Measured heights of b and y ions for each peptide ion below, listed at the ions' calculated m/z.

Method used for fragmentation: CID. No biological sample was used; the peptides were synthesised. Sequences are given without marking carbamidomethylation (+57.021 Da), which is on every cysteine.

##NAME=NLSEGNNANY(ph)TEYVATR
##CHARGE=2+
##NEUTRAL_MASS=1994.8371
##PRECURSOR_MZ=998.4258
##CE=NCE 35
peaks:
315.166 [1] = b3
347.204 [28] = y3
444.209 [1] = b4
446.272 [16] = y4
501.230 [1] = b5
541.731 [2] = y8 2+
598.753 [2] = y9 2+
609.336 [23] = y5
615.273 [3] = b6
691.293 [2] = y11 2+
729.316 [5] = b7
738.378 [10] = y6
748.314 [3] = y12 2+
776.825 [6] = y13 2+
800.353 [7] = b8
839.426 [32] = y7
841.346 [20] = y14 2+
884.862 [100] = y15 2+
914.396 [4] = b9
941.404 [13] = y16 2+
1082.455 [19] = y8
1157.426 [8] = b10
1196.498 [35] = y9
1258.474 [4] = b11
1267.535 [29] = y10
1381.578 [22] = y11
1387.516 [9] = b12
1495.621 [8] = y12
1550.579 [6] = b13
1552.643 [27] = y13
1649.648 [19] = b14
1681.685 [2] = y14
1720.685 [5] = b15
1768.717 [5] = y15
1821.733 [2] = b16
END

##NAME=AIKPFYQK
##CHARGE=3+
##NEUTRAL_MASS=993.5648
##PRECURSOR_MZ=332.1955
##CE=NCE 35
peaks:
147.113 [2] = y1
157.115 [30] = b3 2+
185.128 [14] = b2
219.621 [5] = y3 2+
275.171 [4] = y2
279.176 [2] = b5 2+
293.155 [3] = y4 2+
313.223 [3] = b3
341.682 [2] = y5 2+
360.708 [2] = b6 2+
405.729 [100] = y6 2+
410.276 [2] = b4
424.737 [2] = b7 2+
438.235 [9] = y3
462.271 [39] = y7 2+
557.345 [4] = b5
682.356 [6] = y5
END

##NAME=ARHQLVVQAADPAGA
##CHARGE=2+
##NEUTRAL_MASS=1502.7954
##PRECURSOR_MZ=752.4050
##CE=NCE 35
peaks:
228.146 [2] = b2
315.166 [38] = y4
365.204 [1] = b3
430.193 [9] = y5
466.775 [3] = b8 2+
493.263 [4] = b4
501.230 [4] = y6
502.293 [2] = b9 2+
537.812 [4] = b10 2+
572.267 [12] = y7
595.325 [27] = b11 2+
606.347 [11] = b5
638.836 [3] = y13 2+
643.852 [14] = b12 2+
679.370 [42] = b13 2+
700.326 [17] = y8
705.415 [34] = b6
707.881 [22] = b14 2+
716.886 [8] = y14 2+
799.394 [16] = y9
804.484 [25] = b7
898.463 [3] = y10
932.542 [22] = b8
1003.580 [13] = b9
1011.547 [3] = y11
1074.617 [23] = b10
1139.605 [2] = y12
1189.644 [100] = b11
1276.664 [6] = y13
END

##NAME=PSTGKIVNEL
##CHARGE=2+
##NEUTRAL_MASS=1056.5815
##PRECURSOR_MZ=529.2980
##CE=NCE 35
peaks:
185.092 [16] = b2
261.145 [5] = y2
286.140 [4] = b3
342.208 [2] = b7 2+
343.161 [5] = b4
358.221 [4] = y6 2+
375.187 [18] = y3
399.229 [7] = b8 2+
437.256 [5] = y8 2+
463.751 [100] = b9 2+
471.256 [19] = b5
474.256 [11] = y4
480.772 [7] = y9 2+
584.340 [14] = b6
587.340 [7] = y5
683.409 [40] = b7
715.435 [4] = y6
772.456 [16] = y7
797.452 [25] = b8
873.504 [42] = y8
926.494 [21] = b9
960.536 [18] = y9
END

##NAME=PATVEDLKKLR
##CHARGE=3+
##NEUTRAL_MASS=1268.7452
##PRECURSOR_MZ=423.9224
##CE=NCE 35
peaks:
169.097 [6] = b2
175.119 [2] = y1
270.145 [2] = b3
272.700 [4] = y4 2+
288.203 [3] = y2
329.242 [100] = y5 2+
369.213 [2] = b4
386.756 [10] = y6 2+
416.298 [15] = y3
451.277 [5] = y7 2+
498.256 [3] = b5
500.811 [6] = y8 2+
544.393 [4] = y4
551.335 [50] = y9 2+
586.854 [46] = y10 2+
613.283 [21] = b6
657.477 [1] = y5
901.547 [2] = y7
END

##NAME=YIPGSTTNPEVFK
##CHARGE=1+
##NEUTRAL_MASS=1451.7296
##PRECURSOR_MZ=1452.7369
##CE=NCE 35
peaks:
619.345 [16] = y5
733.388 [5] = y6
834.436 [7] = y7
935.483 [2] = y8
1022.515 [3] = y9
1060.495 [2] = b10
1079.537 [2] = y10
1159.563 [18] = b11
1176.589 [100] = y11
1289.674 [3] = y12
1306.631 [9] = b12
END

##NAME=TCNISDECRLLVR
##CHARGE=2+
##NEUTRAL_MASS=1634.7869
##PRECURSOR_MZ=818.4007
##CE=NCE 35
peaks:
262.086 [22] = b2
274.187 [10] = y2
376.129 [13] = b3
387.271 [13] = y3
408.747 [37] = y6 2+
473.269 [100] = y7 2+
489.213 [22] = b4
500.355 [26] = y4
530.782 [18] = y8 2+
568.727 [4] = b9 2+
574.298 [13] = y9 2+
576.245 [9] = b5
625.269 [4] = b10 2+
656.457 [19] = y5
687.862 [1] = y11 2+
691.272 [47] = b6
731.345 [6] = b12 2+
767.877 [8] = y12 2+
945.530 [29] = y7
1060.557 [2] = y8
1136.446 [3] = b9
1147.589 [6] = y9
1249.530 [6] = b10
1260.673 [2] = y10
1362.614 [4] = b11
1461.682 [8] = b12
END

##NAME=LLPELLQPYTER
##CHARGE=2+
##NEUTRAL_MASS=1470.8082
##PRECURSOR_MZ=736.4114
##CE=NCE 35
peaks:
227.175 [1] = b2
453.271 [2] = b4
566.355 [4] = b5
623.327 [100] = y10 2+
665.325 [23] = y5
679.439 [15] = b6
793.384 [14] = y6
807.497 [15] = b7
906.468 [6] = y7
1019.552 [2] = y8
1245.647 [3] = y10
END

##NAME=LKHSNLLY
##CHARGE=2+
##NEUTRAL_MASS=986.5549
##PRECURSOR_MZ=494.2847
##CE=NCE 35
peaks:
182.081 [13] = y1
242.186 [5] = b2
295.165 [7] = y2
347.206 [4] = b6 2+
379.245 [5] = b3
403.748 [100] = b7 2+
408.249 [1] = y3
437.743 [3] = y7 2+
466.277 [5] = b4
580.320 [4] = b5
693.404 [12] = b6
746.383 [10] = y6
806.488 [20] = b7
END